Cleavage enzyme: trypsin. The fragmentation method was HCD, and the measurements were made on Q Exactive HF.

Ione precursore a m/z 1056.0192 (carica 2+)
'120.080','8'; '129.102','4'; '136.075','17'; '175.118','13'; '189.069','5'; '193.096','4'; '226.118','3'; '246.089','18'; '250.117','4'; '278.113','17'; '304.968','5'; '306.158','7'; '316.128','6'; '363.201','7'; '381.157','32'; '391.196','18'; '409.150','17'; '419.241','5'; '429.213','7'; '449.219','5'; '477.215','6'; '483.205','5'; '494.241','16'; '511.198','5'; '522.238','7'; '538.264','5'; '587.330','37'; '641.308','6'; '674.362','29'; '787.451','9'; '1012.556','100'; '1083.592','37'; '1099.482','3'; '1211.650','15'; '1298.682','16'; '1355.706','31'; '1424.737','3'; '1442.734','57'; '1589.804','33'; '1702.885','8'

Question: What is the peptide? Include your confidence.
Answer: MGGYLFSGSQAPQLSPALMR (99%)

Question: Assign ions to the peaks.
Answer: 120.08 (immonium F) | 136.08 (immonium Y) | 175.12 (y1) | 189.07 (b2) | 226.12 (internal PQ) | 246.09 (b3) | 278.11 (internal GGY) | 306.16 (y2) | 381.16 (a4) | 391.20 (internal GGYL) | 409.15 (b4) | 419.24 (y3) | 494.24 (a5) | 522.24 (b5) | 587.33 (y5) | 674.36 (y6) | 787.45 (y7) | 1012.56 (y9) | 1083.59 (y10) | 1099.48 (b11) | 1211.65 (y11) | 1298.68 (y12) | 1355.71 (y13) | 1424.74 (y14-18) | 1442.73 (y14) | 1589.80 (y15) | 1702.89 (y16)

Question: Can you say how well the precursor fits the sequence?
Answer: The m/z should be 1056.0243 in theory, so the error is -4.8 ppm.